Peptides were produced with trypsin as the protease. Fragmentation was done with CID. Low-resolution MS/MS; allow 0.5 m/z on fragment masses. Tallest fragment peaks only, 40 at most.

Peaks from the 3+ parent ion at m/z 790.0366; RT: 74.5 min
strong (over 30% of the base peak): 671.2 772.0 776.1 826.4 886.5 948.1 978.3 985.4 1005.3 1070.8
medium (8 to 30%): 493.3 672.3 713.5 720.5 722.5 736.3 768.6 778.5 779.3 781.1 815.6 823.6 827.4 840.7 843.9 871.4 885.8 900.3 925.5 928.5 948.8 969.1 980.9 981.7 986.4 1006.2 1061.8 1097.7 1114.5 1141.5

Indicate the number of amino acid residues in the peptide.
It has 22 residues.

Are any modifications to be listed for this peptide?
Yes. Mods: oxidation on M19.

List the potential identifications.
1. VEANPDSIVTDLEGGSIDM(+15.99)YAR - 0.99

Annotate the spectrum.
671.2  y5
871.4  y7
928.5  y8
985.4  y9
1114.5  y10
722.5  y13^2
772.0  y14^2
978.3  y18^2
1070.8  y20^2
826.4  b8
925.5  b9
1141.5  b11
1097.7  b21^2
493.3  y9^2 or b5-H2O
713.5  b7 or y13-H2O^2
672.3  y5 iso1
827.4  b8 iso1
986.4  y9 iso1

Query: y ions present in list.
y5, y7, y8, y9, y10, y13, y14, y18 and y20.

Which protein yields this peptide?
Peptide/nickel transport system substrate-binding protein (SAMN02745229_00618, A0A1M5TTC9, Butyrivibrio fibrisolvens), residues 220 to 241.

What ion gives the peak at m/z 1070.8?
What appears at m/z 1070.8 is y20^2, namely the last 20 residues (ANPDSIVTDLEGGSIDMYAR), charge 2+.

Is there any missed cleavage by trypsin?
No, none.